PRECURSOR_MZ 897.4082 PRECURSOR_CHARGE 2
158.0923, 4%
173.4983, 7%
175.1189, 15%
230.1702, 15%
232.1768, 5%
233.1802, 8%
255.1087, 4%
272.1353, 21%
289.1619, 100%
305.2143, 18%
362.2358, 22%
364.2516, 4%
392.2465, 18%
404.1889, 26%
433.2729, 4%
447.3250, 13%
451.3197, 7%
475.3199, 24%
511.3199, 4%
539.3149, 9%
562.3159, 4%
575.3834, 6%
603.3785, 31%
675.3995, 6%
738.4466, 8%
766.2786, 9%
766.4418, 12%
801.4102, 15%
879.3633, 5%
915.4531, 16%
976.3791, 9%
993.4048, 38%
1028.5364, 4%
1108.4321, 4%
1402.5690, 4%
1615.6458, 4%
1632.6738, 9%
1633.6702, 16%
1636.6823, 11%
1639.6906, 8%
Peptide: [TMTpro]-SFFDNISC[Carbamidomethyl]DDNR - confident
Chemical formula: C69[13C]7H113N19[15N]2O27S
Theoretical neutral mass: 1792.8011 Da
Precursor mass error: +0.4 ppm
Bond coverage: 9 of 11
Residues the ladder does not order: S7-D9
Peak assignments: y2 at 289.16, y8 at 993.40, y3 at 404.19, y2-NH3 at 272.14, tag ion at 305.21, b1 at 392.25, b5 at 915.45, b4 at 801.41, y1 at 175.12, y6 at 766.28, b2 at 539.31, y8-NH3 at 976.38, y7 at 879.36, y11 at 1402.57, b6 at 1028.54, y9 at 1108.43, a2 at 511.32, y1-NH3 at 158.09, a1 at 364.25

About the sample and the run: This one is from Rattus norvegicus. Recorded for this sample: material: whole brain. The protease used was trypsin. Which instrument and fragmentation? Orbitrap Fusion and HCD.